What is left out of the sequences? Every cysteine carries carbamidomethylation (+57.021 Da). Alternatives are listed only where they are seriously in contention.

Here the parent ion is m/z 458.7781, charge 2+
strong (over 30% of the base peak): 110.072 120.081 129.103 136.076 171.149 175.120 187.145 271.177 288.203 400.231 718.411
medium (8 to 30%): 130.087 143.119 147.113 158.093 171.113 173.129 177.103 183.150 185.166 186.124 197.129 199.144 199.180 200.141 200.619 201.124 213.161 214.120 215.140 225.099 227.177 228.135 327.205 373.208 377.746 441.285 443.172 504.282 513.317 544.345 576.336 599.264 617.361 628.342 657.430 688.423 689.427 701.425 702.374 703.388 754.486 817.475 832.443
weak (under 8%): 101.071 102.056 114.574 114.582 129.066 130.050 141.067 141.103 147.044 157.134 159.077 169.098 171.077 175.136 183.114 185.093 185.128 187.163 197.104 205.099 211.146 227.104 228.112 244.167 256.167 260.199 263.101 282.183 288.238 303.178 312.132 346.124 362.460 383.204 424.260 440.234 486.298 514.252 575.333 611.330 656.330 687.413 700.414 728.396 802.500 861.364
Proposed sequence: VVTLTDLR
Conf.: 0.99
Chemical formula: C40H73N11O13
Calculated mass: 915.5389 Da
Error: +3.0 ppm
Explained intensity: 30%
Bonds covered: 6 of 7
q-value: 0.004
Order not fixed by the main ion series: T5-D6
Fragment matches: 158.093: y_1-NH3; 171.149: a_2; 175.120: y_1; 199.144: b_2; 271.177: y_2-NH3; 282.183: b_3-H2O; 288.203: y_2; 504.282: y_4; 617.361: y_5; 718.411: y_6; 817.475: y_7

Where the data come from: The protease used was trypsin. Peptide fragmentation: HCD.